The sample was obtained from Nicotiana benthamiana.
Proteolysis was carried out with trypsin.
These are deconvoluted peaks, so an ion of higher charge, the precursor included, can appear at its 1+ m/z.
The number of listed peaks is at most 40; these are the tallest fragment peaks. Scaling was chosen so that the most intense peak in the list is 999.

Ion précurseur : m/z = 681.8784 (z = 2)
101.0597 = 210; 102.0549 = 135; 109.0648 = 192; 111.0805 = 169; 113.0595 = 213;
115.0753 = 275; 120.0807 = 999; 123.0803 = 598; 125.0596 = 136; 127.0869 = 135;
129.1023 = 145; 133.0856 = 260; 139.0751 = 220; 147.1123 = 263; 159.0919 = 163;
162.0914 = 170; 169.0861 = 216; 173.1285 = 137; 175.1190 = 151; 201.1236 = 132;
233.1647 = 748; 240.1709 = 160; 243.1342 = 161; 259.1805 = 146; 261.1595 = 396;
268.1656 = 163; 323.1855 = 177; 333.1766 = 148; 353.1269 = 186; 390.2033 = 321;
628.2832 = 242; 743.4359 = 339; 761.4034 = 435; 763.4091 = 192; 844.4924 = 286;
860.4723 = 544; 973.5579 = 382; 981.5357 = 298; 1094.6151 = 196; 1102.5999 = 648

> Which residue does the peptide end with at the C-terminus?
Lysine, i.e. K.

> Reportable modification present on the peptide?
Nope.

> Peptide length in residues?
Peptide length = 12 residues.

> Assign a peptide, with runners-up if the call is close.
FLEIVSEVLGEK
Reliability: 99%
Other possibilities: none close

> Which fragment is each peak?
imm E: 102.0549
imm F: 120.0807
y1-18: 129.1023
y1: 147.1123
a2: 233.1647
internal-LE: 243.1342
b2: 261.1595
y3: 333.1766
b3: 390.2033
y7: 761.4034
y8: 860.4723
y9: 973.5579
y10: 1102.5999

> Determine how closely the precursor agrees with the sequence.
The m/z calculates to 681.8794, so the error is -1.5 ppm.